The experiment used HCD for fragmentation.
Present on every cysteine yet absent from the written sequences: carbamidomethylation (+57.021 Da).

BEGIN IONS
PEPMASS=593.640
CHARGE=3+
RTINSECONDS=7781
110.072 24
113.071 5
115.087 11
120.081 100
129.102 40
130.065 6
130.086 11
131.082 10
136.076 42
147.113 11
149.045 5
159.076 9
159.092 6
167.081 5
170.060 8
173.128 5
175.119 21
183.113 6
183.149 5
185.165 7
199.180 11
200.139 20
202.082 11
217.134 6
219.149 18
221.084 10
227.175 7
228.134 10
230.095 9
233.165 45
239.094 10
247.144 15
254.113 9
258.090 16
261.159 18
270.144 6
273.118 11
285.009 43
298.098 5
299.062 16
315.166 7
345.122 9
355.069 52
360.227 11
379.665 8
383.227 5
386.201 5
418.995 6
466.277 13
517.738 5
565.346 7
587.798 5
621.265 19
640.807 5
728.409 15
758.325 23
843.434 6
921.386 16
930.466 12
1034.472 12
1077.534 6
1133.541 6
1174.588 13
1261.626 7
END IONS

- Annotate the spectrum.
  110.072 -> Imm-H, 120.081 -> Imm-F, 129.102 -> y1-H2O, 130.086 -> y1-NH3, 131.082 -> a2, 136.076 -> Imm-Y, 147.113 -> y1, 159.076 -> b2, 200.139 -> y2-H2O, 273.118 -> b3, 315.166 -> y3-NH3, 360.227 -> internal IFV, 379.665 -> y6^2+, 386.201 -> b4, 517.738 -> y8^2+, 621.265 -> y5, 640.807 -> y10^2+, 758.325 -> y6, 921.386 -> y7, 1034.472 -> y8, 1133.541 -> y9

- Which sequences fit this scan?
  ASNLIFVLYHCENAK (fairly confident, 90%)
Probably mixed in: FIPCSPFSDYVYKR/3 at m/z 593.62, with 175.119 -> y1, 261.159 -> b2, 466.277 -> y3, 565.346 -> y4, 728.409 -> y5, 843.434 -> y6, 930.466 -> y7, 1077.534 -> y8, 1174.588 -> y9, 1261.626 -> y10